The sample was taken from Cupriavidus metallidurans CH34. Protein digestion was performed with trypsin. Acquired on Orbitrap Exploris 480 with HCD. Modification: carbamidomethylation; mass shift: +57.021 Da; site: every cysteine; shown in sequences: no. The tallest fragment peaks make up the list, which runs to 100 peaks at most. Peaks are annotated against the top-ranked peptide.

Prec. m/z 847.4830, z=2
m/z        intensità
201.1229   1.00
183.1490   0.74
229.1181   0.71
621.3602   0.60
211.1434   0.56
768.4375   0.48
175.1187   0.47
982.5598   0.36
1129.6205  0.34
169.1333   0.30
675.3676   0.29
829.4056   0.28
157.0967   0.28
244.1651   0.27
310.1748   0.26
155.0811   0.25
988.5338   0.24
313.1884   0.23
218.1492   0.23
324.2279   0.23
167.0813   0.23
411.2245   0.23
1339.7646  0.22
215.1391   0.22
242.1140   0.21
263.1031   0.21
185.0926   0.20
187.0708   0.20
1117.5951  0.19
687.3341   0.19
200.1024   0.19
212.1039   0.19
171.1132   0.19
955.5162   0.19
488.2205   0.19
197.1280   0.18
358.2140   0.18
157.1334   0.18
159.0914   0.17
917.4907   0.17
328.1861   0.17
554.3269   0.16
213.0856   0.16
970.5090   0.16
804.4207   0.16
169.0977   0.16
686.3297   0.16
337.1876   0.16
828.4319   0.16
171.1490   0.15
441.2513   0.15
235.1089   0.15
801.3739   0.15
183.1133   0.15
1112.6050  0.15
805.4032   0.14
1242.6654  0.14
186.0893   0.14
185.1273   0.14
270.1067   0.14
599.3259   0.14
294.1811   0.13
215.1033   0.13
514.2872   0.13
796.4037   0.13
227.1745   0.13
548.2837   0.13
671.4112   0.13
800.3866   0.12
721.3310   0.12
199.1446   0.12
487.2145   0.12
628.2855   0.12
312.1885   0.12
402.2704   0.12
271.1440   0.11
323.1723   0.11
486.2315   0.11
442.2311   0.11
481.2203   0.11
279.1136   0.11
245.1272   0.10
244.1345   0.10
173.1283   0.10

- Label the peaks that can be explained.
  310.1748 is y2, 411.2245 is y3, 621.3602 is y5, 768.4375 is y6, 982.5598 is y8, 1129.6205 is y9, 1339.7646 is y11, 171.1132 is b2, 1112.6050 is y9-NH3, 337.1876 is b4-H2O

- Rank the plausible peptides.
  IGPSPLFTIFPLTYK, 0.99

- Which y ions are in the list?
  y2, y3, y5, y6, y8, y9 and y11.

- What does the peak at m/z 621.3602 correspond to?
  Peak m/z 621.3602 -> y5: the last 5 residues (PLTYK), charge 1+.